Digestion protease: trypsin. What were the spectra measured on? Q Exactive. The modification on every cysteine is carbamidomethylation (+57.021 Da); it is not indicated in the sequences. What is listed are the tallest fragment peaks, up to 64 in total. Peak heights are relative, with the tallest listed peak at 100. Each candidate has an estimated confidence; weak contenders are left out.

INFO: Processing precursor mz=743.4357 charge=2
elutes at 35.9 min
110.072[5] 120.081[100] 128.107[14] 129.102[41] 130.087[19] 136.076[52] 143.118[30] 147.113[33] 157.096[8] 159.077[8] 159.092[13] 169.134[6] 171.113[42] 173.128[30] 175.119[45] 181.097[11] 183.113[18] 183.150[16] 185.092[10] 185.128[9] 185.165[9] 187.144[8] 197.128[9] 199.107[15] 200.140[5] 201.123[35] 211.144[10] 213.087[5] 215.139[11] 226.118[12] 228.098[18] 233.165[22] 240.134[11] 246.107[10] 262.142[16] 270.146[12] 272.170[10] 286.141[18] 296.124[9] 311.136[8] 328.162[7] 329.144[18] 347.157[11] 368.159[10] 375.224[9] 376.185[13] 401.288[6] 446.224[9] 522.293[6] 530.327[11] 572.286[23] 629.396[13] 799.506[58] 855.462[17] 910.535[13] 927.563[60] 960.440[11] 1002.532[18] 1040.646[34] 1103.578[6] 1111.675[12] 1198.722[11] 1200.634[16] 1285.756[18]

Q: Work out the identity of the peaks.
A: 927.563 -> y8 | 799.506 -> y7 | 175.119 -> y1 | 201.123 -> b2 | 1040.646 -> y9 | 173.128 -> a2 | 1285.756 -> y12 | 228.098 -> internal SSA-H2O | 183.113 -> b2-H2O | 629.396 -> y5 | 910.535 -> y8-NH3 | 1111.675 -> y10 | 270.146 -> b3-H2O | 347.157 -> internal TSSA | 1198.722 -> y11 | 530.327 -> y4 | 246.107 -> internal SSA | 446.224 -> b5 | 401.288 -> y3

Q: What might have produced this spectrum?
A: VTSSAIQGLVELIR
Probability: 0.99
Lower-ranked matches: none close
Likely also present: VADPTFLGYFIDK (2+, m/z 743.38): 147.113 -> y1 | 171.113 -> b2 | 262.142 -> y2 | 286.141 -> b3 | 375.224 -> y3 | 522.293 -> y4 | 855.462 -> y7 | 1002.532 -> y8 | 1103.578 -> y9 | 1200.634 -> y10